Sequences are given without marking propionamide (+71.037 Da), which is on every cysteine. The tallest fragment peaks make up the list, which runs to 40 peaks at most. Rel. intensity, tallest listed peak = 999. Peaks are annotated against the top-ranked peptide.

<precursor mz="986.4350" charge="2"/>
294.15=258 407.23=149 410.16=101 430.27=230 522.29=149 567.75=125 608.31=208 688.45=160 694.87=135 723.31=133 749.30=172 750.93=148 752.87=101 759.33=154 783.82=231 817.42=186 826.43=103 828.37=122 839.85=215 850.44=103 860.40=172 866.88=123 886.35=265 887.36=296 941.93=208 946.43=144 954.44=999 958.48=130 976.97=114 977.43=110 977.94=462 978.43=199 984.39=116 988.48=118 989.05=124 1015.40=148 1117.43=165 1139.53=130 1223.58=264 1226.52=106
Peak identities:
294.15	y2 +M[Oxidation]K
407.23	y3 +I
608.31	y5 +NS
1223.58	y10
749.30	b7
886.35	b8 +H
1015.40	b9 +E
839.85	b15²⁺
430.27	y4-CH4SO
954.44	precursor-CH4SO²⁺
977.43	precursor-H2O²⁺
977.94	precursor-NH3²⁺
887.36	b8 13C
Candidates:
#1 GMESCGIHETTFNSIM[Oxidation]K (0.60)

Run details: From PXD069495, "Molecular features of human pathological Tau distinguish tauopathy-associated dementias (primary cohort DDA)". Sampled organism(s): Homo sapiens. Experimental condition: material: cerebral cortex; clinical group: chronic traumatic encephalopathy; extract: sarkosyl-insoluble fraction. Proteolysis: trypsin. Source instrument: timsTOF Pro.